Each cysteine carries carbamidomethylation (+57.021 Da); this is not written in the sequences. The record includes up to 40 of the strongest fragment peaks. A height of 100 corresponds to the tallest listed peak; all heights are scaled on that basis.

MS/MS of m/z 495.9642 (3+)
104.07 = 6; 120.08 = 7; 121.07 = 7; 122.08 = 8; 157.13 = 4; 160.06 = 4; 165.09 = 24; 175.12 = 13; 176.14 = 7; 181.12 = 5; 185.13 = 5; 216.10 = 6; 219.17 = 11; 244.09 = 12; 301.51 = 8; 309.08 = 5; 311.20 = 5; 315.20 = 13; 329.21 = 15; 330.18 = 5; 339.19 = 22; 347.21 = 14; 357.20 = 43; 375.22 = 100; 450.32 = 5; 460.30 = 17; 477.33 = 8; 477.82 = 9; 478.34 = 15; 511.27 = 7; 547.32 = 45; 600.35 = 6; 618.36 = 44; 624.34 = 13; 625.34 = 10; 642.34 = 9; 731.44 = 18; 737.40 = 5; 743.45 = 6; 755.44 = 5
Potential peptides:
- NEILTAILASLTAR | confident
Mods: none; Theoretical neutral mass: 1484.8562 Da; Explained intensity: 34%; Backbone bonds with an ion: 7 of 13; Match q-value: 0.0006; Species: Homo sapiens; Neutral mass: 1484.871 Da; Residues whose order the peaks leave open: N1-E2, I3-A6, S10-L11, T12-A13
Peaks accounted for: y1 at 175.12; a2 at 216.10; b2 at 244.09; y3-NH3 at 330.18; y3 at 347.21; y5 at 547.32; y6-H2O at 600.35; y6 at 618.36; b6-H2O at 624.34; b6 at 642.34; y7 at 731.44; b7-H2O at 737.40; b7 at 755.44

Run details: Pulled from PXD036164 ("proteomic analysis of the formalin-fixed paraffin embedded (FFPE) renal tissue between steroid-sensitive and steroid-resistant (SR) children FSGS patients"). The sample originates from Homo sapiens. Recorded for this sample: material: kidney biopsy, formalin-fixed paraffin-embedded; clinical group: focal segmental glomerulosclerosis (children). Protein cleavage by trypsin. Fragmentation by HCD; spectra measured on Q Exactive HF.